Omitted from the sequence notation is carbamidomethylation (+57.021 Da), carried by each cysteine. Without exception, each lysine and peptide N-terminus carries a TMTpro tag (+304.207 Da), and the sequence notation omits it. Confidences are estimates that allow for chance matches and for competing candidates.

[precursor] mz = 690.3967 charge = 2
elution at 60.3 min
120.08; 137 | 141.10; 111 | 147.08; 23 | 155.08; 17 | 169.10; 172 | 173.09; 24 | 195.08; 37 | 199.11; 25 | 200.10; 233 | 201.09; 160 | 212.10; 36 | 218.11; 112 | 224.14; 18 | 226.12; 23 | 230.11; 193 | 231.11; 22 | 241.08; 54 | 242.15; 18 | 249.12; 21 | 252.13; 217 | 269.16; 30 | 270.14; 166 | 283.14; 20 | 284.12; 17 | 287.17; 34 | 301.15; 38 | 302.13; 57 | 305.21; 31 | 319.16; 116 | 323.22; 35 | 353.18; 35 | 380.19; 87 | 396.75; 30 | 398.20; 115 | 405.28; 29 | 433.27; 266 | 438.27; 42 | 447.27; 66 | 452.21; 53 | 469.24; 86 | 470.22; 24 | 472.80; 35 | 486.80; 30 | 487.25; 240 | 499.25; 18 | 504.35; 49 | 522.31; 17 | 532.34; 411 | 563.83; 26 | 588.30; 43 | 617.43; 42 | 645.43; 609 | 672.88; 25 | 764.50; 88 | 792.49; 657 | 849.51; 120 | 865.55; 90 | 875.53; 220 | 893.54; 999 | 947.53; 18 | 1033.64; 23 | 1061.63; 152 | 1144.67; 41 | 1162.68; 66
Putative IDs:
1. QVLFTPATQA, probability 99%
Chemical formula: C57[13C]7H103N13[15N]2O18; Theoretical neutral mass: 1378.7781 Da; Mass error: +0.5 ppm; Explained intensity: 87%; Backbone bonds with an ion: 7 of 9; Protein: E3 ubiquitin-protein ligase UBR4 (Ubr4, A2AN08); Location: 4128-4137; Protein's organism: Mus musculus; Precursor neutral mass: 1378.779 Da; Specificity: one end was not made by the enzyme; Order taken from the database: P6-A7, Q9-A10
Peak annotations:
120.08; 137 (immonium F) | 141.10; 111 (internal PA-CO) | 147.08; 23 (n/a) | 155.08; 17 (internal AT-H2O) | 169.10; 172 (internal PA) | 173.09; 24 (internal AT) | 195.08; 37 (n/a) | 199.11; 25 (internal TP) | 200.10; 233 (y2-H2O) | 201.09; 160 (y2-NH3) | 212.10; 36 (internal TQ-H2O) | 218.11; 112 (y2) | 224.14; 18 (n/a) | 226.12; 23 (n/a) | 230.11; 193 (internal TQ) | 231.11; 22 (internal FT-H2O) | 241.08; 54 (n/a) | 242.15; 18 (n/a) | 249.12; 21 (internal FT) | 252.13; 217 (internal TPA-H2O) | 269.16; 30 (n/a) | 270.14; 166 (internal TPA) | 283.14; 20 (n/a) | 284.12; 17 (n/a) | 287.17; 34 (n/a) | 301.15; 38 (y3-H2O) | 302.13; 57 (y3-NH3) | 305.21; 31 (whole tag) | 319.16; 116 (y3) | 323.22; 35 (n/a) | 353.18; 35 (n/a) | 380.19; 87 (n/a) | 396.75; 30 (n/a) | 398.20; 115 (internal PATQ) | 405.28; 29 (a1) | 433.27; 266 (b1) | 438.27; 42 (n/a) | 447.27; 66 (n/a) | 452.21; 53 (n/a) | 469.24; 86 (y5-H2O) | 470.22; 24 (y5-NH3) | 472.80; 35 (n/a) | 486.80; 30 (n/a) | 487.25; 240 (y5) | 499.25; 18 (n/a) | 504.35; 49 (a2) | 522.31; 17 (n/a) | 532.34; 411 (b2) | 563.83; 26 (n/a) | 588.30; 43 (y6) | 617.43; 42 (a3) | 645.43; 609 (b3) | 672.88; 25 (n/a) | 764.50; 88 (a4) | 792.49; 657 (b4) | 849.51; 120 (n/a) | 865.55; 90 (a5) | 875.53; 220 (b5-H2O) | 893.54; 999 (b5) | 947.53; 18 (n/a) | 1033.64; 23 (a7) | 1061.63; 152 (b7) | 1144.67; 41 (b8-H2O) | 1162.68; 66 (b8)

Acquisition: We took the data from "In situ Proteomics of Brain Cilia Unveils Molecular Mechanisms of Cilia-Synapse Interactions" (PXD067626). The sample was obtained from Mus musculus. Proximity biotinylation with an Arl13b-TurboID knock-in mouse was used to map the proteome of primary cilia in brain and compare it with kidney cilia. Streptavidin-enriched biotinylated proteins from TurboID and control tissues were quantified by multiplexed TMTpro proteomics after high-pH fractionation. Experimental condition: extract: streptavidin-enriched biotinylated proteins; fraction: fraction 8. Enzyme: trypsin. Fragmentation by HCD.